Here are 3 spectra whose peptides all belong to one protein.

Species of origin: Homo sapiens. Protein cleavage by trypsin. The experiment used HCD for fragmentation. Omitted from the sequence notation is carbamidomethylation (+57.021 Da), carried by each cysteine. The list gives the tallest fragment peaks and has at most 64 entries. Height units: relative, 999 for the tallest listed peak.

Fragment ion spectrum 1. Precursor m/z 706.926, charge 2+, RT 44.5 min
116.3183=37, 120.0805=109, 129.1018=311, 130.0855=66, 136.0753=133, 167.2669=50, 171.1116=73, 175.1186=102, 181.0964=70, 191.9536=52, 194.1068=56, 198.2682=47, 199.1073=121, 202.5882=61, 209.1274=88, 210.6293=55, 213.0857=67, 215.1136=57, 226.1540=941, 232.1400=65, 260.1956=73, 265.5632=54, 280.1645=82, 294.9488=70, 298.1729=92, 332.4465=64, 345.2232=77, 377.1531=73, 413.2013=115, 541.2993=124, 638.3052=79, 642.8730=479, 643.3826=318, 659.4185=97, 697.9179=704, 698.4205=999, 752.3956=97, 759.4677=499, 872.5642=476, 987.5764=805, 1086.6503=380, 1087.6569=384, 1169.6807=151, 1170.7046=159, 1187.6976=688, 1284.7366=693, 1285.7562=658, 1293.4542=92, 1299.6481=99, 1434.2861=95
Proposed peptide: KPTVN[+0.9840]LTTVLIGR
Posterior probability: 99%
Other possibilities: none
Annotation:
| m/z | ion |
|---|---|
| 698.4205 | precursor-NH3++ |
| 226.1540 | b(2)+ |
| 987.5764 | y(9)+ |
| 697.9179 | precursor-H2O++ |
| 1284.7366 | y(12)+ |
| 1187.6976 | y(11)+ |
| 759.4677 | y(7)+ |
| 642.8730 | y(12)++ |
| 872.5642 | y(8)+ |
| 1087.6569 | y(10)+ isotope |
| 1086.6503 | y(10)+ |
| 1169.6807 | y(11)-H2O+ |
| 541.2993 | b(5)+ |
| 199.1073 | int(PT) |
| 413.2013 | int(PTVN[+0.9840]) |
| 175.1186 | y(1)+ |
| 298.1729 | int(PTV) |
| 209.1274 | b(2)-NH3+ |
| 280.1645 | int(PTV-H2O) |
| 345.2232 | y(3)+ |
| 171.1116 | int(IG) |
| 181.0964 | int(PT-H2O) |
| 232.1400 | y(2)+ |
| 215.1136 | y(2)-NH3+ |

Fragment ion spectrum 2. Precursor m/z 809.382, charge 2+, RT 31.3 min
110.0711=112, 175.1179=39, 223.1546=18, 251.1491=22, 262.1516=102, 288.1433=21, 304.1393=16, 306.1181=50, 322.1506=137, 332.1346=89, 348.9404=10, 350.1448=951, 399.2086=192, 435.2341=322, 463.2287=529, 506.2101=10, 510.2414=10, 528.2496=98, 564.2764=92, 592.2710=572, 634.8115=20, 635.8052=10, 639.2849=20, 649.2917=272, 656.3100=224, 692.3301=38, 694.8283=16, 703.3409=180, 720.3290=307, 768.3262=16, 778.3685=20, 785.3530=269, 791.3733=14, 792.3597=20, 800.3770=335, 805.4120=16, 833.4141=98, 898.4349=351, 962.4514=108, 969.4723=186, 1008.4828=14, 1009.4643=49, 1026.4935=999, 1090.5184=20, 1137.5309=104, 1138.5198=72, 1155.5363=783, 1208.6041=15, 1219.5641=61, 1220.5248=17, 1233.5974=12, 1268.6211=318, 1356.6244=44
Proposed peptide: [-17.0265]-QTHLEGALEQEHSR
Posterior probability: 99%
Other possibilities: none
Annotation:
| m/z | ion |
|---|---|
| 1026.4935 | y(9)+ |
| 350.1448 | b(3)+ |
| 1155.5363 | y(10)+ |
| 592.2710 | b(5)+ |
| 463.2287 | b(4)+ |
| 898.4349 | y(7)+ |
| 800.3770 | precursor-H2O++ |
| 435.2341 | a(4)+ |
| 1268.6211 | y(11)+ |
| 720.3290 | b(7)+ |
| 649.2917 | b(6)+ |
| 785.3530 | y(6)+ |
| 656.3100 | y(5)+ |
| 399.2086 | y(3)+ |
| 969.4723 | y(8)+ |
| 703.3409 | y(12)++ |
| 322.1506 | a(3)+ |
| 110.0711 | imm(H) |
| 962.4514 | b(9)+ |
| 1137.5309 | y(10)-H2O+ |
| 262.1516 | y(2)+ |
| 528.2496 | y(4)+ |
| 833.4141 | b(8)+ |
| 564.2764 | a(5)+ |
| 332.1346 | b(3)-H2O+ |
| 1138.5198 | y(10)-NH3+ |
| 1219.5641 | b(11)+ |
| 1009.4643 | y(9)-NH3+ |
| 1356.6244 | b(12)+ |
| 175.1179 | y(1)+ |
| 692.3301 | a(7)+ |
| 251.1491 | int(HL) |
| 634.8115 | y(11)++ |
| 639.2849 | y(5)-NH3+ |
| 1090.5184 | b(10)+ |
| 223.1546 | int(HL-CO) |
| 768.3262 | y(6)-NH3+ |
| 694.8283 | y(12)-NH3++ |
| 1008.4828 | y(9)-H2O+ |
| 510.2414 | y(4)-H2O+ |

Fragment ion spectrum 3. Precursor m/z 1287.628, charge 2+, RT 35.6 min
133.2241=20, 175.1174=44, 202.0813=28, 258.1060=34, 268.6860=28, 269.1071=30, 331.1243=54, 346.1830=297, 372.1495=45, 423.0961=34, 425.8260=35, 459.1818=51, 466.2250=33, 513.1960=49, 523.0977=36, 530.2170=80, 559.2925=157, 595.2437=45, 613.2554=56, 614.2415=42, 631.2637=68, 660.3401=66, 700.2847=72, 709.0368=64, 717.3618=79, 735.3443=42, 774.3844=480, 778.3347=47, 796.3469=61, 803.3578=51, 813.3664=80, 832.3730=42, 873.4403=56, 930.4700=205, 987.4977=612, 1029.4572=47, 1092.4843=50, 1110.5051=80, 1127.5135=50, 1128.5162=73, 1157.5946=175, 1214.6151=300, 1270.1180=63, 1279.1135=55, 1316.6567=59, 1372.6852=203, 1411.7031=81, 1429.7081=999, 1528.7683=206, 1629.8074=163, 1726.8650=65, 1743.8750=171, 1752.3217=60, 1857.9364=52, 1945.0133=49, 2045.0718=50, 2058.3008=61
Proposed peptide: SNEQATSLNTVGGTGGIGGVGGTGGVGNR
Posterior probability: 99%
Other possibilities: none
Annotation:
| m/z | ion |
|---|---|
| 1429.7081 | y(18)+ |
| 987.4977 | y(12)+ |
| 774.3844 | y(9)+ |
| 1214.6151 | y(15)+ |
| 346.1830 | y(3)+ |
| 1528.7683 | y(19)+ |
| 930.4700 | y(11)+ |
| 1372.6852 | y(17)+ |
| 1157.5946 | y(14)+ |
| 1743.8750 | y(21)+ |
| 1629.8074 | y(20)+ |
| 559.2925 | y(6)+ |
| 1411.7031 | y(18)-H2O+ |
| 530.2170 | b(5)+ |
| 813.3664 | b(8)-H2O+ |
| 717.3618 | y(8)+ |
| 1128.5162 | b(11)-NH3+ |
| 700.2847 | b(7)-H2O+ |
| 631.2637 | b(6)+ |
| 660.3401 | y(7)+ |
| 1726.8650 | y(21)-NH3+ |
| 613.2554 | b(6)-H2O+ |
| 873.4403 | y(10)+ |
| 1279.1135 | precursor-NH3++ |
| 331.1243 | b(3)+ |
| 459.1818 | b(4)+ |
| 1127.5135 | b(11)-H2O+ |
| 513.1960 | b(5)-NH3+ |
| 1029.4572 | b(10)-NH3+ |
| 372.1495 | int(NEQ) |
| 175.1174 | y(1)+ |
| 614.2415 | b(6)-NH3+ |
| 258.1060 | int(EQ) |
| 202.0813 | b(2)+ |

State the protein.
Multimerin-1 (MMRN1, Q13201).

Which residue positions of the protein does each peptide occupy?
SNEQATSLNTVGGTGGIGGVGGTGGVGNR (149-177), QTHLEGALEQEHSR (485-498), KPTVNLTTVLIGR (1016-1028).

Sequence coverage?
A total of 56 of 1228 residues (5%).